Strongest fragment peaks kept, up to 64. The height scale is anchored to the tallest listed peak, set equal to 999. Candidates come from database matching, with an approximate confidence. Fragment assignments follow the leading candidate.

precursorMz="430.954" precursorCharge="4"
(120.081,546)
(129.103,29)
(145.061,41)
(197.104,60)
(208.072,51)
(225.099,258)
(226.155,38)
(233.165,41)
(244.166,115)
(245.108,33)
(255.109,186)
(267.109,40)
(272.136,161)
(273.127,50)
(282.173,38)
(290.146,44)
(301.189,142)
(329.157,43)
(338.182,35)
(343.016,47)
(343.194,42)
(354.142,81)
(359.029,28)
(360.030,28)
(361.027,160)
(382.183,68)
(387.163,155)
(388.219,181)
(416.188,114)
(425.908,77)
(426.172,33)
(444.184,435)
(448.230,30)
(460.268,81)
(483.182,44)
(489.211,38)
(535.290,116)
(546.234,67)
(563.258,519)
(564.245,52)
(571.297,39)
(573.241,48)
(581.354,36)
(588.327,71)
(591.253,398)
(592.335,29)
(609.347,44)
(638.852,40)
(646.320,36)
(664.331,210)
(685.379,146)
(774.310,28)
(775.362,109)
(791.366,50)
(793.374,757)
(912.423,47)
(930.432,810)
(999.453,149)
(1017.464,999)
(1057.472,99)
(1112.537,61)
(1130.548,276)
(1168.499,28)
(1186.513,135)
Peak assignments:
- 244.166: y2
- 301.189: y3
- 388.219: y4
- 535.290: y5
- 664.331: y6
- 793.374: y7
- 930.432: y8
- 1017.464: y9
- 1130.548: y10
- 272.136: b2
- 387.163: b3
- 444.184: b4
- 591.253: b5
- 791.366: b7
- 1057.472: b9
- 1186.513: b10
- 129.103: y1-H2O
- 226.155: y2-H2O
- 646.320: y6-H2O
- 775.362: y7-H2O
- 912.423: y8-H2O
- 999.453: y9-H2O
- 1112.537: y10-H2O
- 255.109: b2-NH3
- 426.172: b4-H2O
- 573.241: b5-H2O
- 1168.499: b10-H2O
- 416.188: a4
- 563.258: a5
- 145.061: internal SG
- 197.104: internal SH-CO
- 225.099: internal SH
- 267.109: internal HE
- 329.157: internal RN(+0.98)G
- 338.182: internal ISH
- 354.142: internal SHE
- 483.182: internal SHEE
- 120.081: immonium F
Candidates, best first:
  DRN(+0.98)GFISHEEFSGPK (0.98)
Modified residues: deamidation on N3
Elemental formula: C75H109N21O26
Matched intensity: 84%
Bonds covered: 12 of 14
Observed mass: 1719.787 Da
Stretches of unproven order: D1-R2, P14-K15

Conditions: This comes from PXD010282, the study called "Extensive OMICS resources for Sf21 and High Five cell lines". The study's record names Spodoptera frugiperda and Trichoplusia ni. Protein cleavage by trypsin. Where isotope peaks gave a fragment's charge, it was converted to its singly charged m/z.